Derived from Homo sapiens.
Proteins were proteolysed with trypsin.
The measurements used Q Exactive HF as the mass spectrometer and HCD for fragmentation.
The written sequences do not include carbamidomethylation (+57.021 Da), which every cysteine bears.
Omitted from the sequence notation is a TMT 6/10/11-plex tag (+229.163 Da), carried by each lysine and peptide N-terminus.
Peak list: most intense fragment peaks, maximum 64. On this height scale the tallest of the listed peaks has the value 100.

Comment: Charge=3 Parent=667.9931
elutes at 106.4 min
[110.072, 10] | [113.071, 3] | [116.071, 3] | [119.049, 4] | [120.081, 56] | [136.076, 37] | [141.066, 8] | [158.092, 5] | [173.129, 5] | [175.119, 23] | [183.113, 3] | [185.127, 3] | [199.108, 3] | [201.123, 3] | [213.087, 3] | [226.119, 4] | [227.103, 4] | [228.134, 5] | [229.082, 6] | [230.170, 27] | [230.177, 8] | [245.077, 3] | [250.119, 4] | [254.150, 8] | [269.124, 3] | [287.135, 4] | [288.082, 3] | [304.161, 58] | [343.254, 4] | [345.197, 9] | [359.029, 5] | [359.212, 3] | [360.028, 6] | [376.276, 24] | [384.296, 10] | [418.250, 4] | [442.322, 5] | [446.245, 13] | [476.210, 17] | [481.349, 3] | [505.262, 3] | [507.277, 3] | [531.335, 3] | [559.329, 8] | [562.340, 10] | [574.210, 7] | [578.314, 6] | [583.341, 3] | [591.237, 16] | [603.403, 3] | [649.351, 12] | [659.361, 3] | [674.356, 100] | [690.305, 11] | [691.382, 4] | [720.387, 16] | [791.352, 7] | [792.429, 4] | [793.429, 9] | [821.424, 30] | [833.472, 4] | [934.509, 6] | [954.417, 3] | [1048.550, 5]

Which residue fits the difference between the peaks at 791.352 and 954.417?
A gap of 163.065 fits tyrosine (Y), residue mass 163.063.

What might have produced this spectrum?
DTIDFLNYTVN(+0.98)GDER
Assignment confidence: 99%

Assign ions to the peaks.
120.081: F immonium, 136.076: Y immonium, 158.092: y1-NH3, 173.129: internal TV-CO, 175.119: y1, 183.113: internal TV-H2O, 201.123: internal TV, 228.134: internal LN, 230.170: intact tag, 245.077: internal DE, 287.135: y2-NH3, 288.082: internal N(+0.98)GD, 304.161: y2, 345.197: b1, 418.250: a2, 446.245: b2, 476.210: y4, 531.335: a3, 559.329: b3, 574.210: y5-NH3, 591.237: y5, 674.356: b4, 690.305: y6, 791.352: y7, 793.429: a5, 821.424: b5, 934.509: b6, 954.417: y8, 1048.550: b7

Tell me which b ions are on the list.
b1, b2, b3, b4, b5, b6 and b7.

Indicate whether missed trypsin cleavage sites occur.
Missed sites: 0.

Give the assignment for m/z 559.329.
The signal at m/z 559.329 corresponds to b3, namely the first 3 residues (DTI), charge 1+.